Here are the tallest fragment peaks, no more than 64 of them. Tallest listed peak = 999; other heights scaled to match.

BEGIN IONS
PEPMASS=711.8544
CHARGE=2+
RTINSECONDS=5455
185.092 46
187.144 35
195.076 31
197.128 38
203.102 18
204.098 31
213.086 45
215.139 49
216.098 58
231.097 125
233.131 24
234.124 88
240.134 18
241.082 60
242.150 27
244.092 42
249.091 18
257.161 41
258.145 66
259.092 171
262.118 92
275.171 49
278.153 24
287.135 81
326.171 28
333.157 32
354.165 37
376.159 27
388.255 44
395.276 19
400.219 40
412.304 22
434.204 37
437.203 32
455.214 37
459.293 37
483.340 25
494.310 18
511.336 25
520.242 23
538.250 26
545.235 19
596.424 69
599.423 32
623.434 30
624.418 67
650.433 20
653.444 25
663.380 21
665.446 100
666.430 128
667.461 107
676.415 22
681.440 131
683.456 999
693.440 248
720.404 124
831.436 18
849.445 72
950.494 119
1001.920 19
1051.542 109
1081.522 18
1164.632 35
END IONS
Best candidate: EELTTEGGFAIQK
Posterior probability: 90%
Chemical formula: C62H99N15O23
Theoretical neutral mass: 1421.7038 Da
Error: -6.7 ppm
Backbone bonds with an ion: 9 of 12
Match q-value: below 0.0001
Protein: Pyridoxine 5'-phosphate synthase (pdxJ, Q8KFJ5)
Protein positions: 96-108
Organism: Chlorobaculum tepidum
Observed mass: 1421.694 Da
Order not shown by the fragments: G8-F9, Q12-K13
Peak assignments: a2 = 231.097, b2-H2O = 241.082, EGG internal = 244.092, y2-H2O = 257.161, y2-NH3 = 258.145, b2 = 259.092, GGF internal = 262.118, y2 = 275.171, GGFA internal = 333.157, b3-H2O = 354.165, y3 = 388.255, b4-H2O = 455.214, y4 = 459.293, y6 = 663.380, y7 = 720.404, y8-H2O = 831.436, y8 = 849.445, y9 = 950.494, y10 = 1051.542, y11 = 1164.632

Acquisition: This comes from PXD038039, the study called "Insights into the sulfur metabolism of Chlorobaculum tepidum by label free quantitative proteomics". The analysed material came from Chlorobaculum tepidum TLS. Label-free proteomics of the green sulfur bacterium Chlorobaculum tepidum at different metabolic states: sulfur production (10 h), start (20 h) and end (40 h) of sulfur consumption after incubation. Whole cell lysates and purified extracellular sulfur globules were analysed. Recorded for this sample: material: whole cell lysate; time: 20 hours post incubation. The enzyme used for digestion was trypsin. Ion dissociation was performed by HCD.